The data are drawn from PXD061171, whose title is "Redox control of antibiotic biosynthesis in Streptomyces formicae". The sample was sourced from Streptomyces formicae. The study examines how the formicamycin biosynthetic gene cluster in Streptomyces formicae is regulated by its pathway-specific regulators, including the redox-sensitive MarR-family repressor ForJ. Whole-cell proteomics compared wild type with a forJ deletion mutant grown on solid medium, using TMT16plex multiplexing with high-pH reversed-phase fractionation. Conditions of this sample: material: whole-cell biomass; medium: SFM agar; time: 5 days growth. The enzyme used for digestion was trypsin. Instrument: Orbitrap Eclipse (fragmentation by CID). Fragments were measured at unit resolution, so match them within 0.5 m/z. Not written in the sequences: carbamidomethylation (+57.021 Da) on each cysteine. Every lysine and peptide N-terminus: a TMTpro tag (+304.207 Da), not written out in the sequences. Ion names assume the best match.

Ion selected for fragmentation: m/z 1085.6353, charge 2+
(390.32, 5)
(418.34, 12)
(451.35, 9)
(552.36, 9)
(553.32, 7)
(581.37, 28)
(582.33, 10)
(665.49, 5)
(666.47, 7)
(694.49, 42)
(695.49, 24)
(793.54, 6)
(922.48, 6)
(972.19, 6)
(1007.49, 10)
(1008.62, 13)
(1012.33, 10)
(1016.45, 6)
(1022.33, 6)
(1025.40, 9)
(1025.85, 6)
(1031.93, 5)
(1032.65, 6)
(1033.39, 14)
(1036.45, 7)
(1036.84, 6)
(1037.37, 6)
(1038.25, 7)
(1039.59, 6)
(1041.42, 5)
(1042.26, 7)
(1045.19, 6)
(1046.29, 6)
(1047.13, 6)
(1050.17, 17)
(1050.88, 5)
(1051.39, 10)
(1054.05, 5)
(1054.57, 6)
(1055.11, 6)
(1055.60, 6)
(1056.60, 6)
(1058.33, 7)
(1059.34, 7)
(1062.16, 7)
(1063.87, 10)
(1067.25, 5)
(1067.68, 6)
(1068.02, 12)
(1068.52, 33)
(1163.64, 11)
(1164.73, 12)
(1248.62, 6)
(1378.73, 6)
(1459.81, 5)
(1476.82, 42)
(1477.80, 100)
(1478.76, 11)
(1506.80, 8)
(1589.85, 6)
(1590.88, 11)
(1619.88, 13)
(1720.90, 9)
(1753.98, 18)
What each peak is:
ion	m/z
a(10)	1477.80
b(3)	694.49
y(10)	1476.82
b(2)	581.37
b(3) 13C	695.49
b(1)	418.34
y(7)	1163.64
a(11)	1590.88
b(2) 13C	582.33
b(6)	1007.49
y(1)	451.35
y(2)	552.36
a(3)	666.47
y(11)	1589.85
y(5)	922.48
b(8)	1248.62
y(4)	793.54
a(1)	390.32
y(3)	665.49
y(10)-NH3	1459.81
Sequences that fit: {"LYIPTDQLEQITK": "98%"}
Modifications: only the fixed ones
Chemical formula: C87[13C]14H166N18[15N]4O29
Share of listed intensity explained: 49%
Backbone bonds with an ion: 9 of 12
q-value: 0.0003
Taxon: Streptomyces formicae
Neutral mass: 2169.256 Da
Order taken from the database: P4-D6, Q7-L8